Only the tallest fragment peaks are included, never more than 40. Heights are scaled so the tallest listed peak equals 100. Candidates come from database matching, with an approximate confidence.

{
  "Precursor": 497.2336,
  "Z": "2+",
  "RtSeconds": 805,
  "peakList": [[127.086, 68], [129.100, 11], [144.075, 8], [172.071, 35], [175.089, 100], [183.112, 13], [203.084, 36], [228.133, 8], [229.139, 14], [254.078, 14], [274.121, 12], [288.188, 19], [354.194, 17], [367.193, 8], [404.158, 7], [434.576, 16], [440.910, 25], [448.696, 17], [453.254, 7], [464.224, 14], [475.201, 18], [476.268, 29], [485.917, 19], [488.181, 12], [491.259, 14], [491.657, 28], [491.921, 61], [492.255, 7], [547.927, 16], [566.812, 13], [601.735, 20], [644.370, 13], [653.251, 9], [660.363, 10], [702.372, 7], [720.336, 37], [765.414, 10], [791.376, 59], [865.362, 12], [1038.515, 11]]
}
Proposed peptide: AMADELSEK [0.90]
PTMs: none | Formula: C40H68N10O17S | Calculated monoisotopic mass: 992.4485 Da | Matched intensity: 32% | Backbone bonds with an ion: 3 of 8 | Protein: Caveolin-1 (CAV1, Q03135) | Position in protein: 31-39 | Taxon: Homo sapiens | Neutral mass: 992.453 Da | Order not fixed by the main ion series: A1-M2, D4-E5, L6-K9
Ion assignments:
ion	m/z
a2	175.09
b2	203.08
b3	274.12
y4	476.27
y6	720.34
y7	791.38

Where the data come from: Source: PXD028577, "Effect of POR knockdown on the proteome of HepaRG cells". The sample under study is from Homo sapiens. Digestion: trypsin. Acquisition instrument: 6550 iFunnel Q-TOF LC/MS.